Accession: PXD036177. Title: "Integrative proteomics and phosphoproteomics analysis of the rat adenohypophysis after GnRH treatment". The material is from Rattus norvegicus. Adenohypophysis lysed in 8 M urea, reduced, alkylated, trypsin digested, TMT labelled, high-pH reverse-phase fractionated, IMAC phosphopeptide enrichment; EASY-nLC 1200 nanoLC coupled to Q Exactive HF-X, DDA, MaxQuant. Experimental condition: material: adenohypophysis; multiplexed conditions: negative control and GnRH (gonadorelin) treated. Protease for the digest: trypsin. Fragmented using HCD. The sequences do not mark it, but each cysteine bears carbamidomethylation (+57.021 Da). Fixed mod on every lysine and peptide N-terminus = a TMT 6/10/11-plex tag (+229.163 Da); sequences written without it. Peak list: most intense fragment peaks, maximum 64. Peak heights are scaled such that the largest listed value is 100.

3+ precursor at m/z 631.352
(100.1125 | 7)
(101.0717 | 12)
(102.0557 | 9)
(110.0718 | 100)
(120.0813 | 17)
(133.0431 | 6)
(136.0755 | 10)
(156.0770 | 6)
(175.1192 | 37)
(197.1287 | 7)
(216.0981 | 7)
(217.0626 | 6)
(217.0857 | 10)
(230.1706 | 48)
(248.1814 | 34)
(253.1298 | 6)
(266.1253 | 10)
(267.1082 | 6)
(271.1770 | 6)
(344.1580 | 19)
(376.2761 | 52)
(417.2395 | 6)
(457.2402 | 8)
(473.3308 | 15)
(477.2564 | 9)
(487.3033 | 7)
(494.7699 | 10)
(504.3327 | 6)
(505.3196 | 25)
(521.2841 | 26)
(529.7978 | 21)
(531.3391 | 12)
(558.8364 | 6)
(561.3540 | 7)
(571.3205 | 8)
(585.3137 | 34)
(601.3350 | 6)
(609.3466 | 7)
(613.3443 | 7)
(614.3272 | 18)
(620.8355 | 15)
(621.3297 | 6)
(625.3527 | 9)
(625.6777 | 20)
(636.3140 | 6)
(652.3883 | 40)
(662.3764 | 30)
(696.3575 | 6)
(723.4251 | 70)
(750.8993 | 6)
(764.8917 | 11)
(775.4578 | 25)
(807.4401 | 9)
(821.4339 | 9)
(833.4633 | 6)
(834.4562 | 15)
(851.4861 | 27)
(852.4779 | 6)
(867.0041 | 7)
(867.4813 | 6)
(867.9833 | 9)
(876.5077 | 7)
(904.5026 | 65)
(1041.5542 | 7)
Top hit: STLMLEHQAFEK
Est. probability: 0.99
Formula: C79[13C]8H140N18[15N]2O24S
Matched intensity: 66%
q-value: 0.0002
Precursor neutral mass: 1891.034 Da
Annotated peaks:
m/z 376.2761: y1
m/z 505.3196: y2
m/z 652.3883: y3
m/z 723.4251: y4
m/z 851.4861: y5
m/z 494.7699: y6(2+)
m/z 531.3391: b3
m/z 662.3764: b4
m/z 775.4578: b5
m/z 904.5026: b6
m/z 1041.5542: b7
m/z 521.2841: b7(2+)
m/z 585.3137: b8(2+)
m/z 620.8355: b9(2+)
m/z 487.3033: y2-H2O
m/z 834.4562: y5-NH3
m/z 417.2395: y5-H2O(2+)
m/z 876.5077: a6
m/z 625.3527: precursor-H2O(3+)
m/z 625.6777: precursor-NH3(3+)
m/z 266.1253: int HQ
m/z 267.1082: int EH
m/z 101.0717: immonium Q
m/z 102.0557: immonium E
m/z 110.0718: immonium H
m/z 120.0813: immonium F
m/z 230.1706: intact tag